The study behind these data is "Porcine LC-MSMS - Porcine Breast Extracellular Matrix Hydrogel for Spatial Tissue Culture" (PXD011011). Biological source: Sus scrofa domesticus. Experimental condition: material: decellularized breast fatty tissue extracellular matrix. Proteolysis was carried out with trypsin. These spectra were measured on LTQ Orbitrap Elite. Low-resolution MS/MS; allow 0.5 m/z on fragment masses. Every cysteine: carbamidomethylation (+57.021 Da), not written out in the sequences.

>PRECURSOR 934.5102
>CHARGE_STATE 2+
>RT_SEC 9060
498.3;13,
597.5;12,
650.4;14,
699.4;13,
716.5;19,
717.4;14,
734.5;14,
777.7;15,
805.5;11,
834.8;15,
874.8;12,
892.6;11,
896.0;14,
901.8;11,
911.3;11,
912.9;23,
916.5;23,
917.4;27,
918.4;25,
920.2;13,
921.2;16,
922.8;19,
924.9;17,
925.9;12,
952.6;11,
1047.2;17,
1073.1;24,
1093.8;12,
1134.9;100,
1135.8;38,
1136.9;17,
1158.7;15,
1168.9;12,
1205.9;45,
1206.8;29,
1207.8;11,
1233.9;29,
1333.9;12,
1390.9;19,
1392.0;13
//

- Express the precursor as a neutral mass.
  1867.006 Da, calculated as (m/z − 1.00728) × 2.

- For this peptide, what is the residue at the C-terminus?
  K, that is, lysine.

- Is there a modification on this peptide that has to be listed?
  No, none.

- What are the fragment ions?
  498.3: y4+; 597.5: y5+; 1134.9: y10+; 1205.9: y11+; 1333.9: y12+; 1390.9: y13+; 777.7: y14++; 834.8: y15++; 734.5: b7+; 1158.7: b11+; 716.5: b7-H2O+; 1135.8: y10+ isotope; 1206.8: y11+ isotope; 1392.0: y13+ isotope

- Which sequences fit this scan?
  1. SINYGQAPLTLLVSYTK	99%

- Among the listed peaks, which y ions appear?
  y4, y5, y10, y11, y12, y13, y14 and y15.

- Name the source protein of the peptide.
  Vitamin D-binding protein (GC, A0A8D0T3D6), residues 176 to 192.

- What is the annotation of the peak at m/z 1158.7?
  The ion b11+ accounts for m/z 1158.7: the first 11 residues (SINYGQAPLTL), charge 1+.

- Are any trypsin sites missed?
  It has none.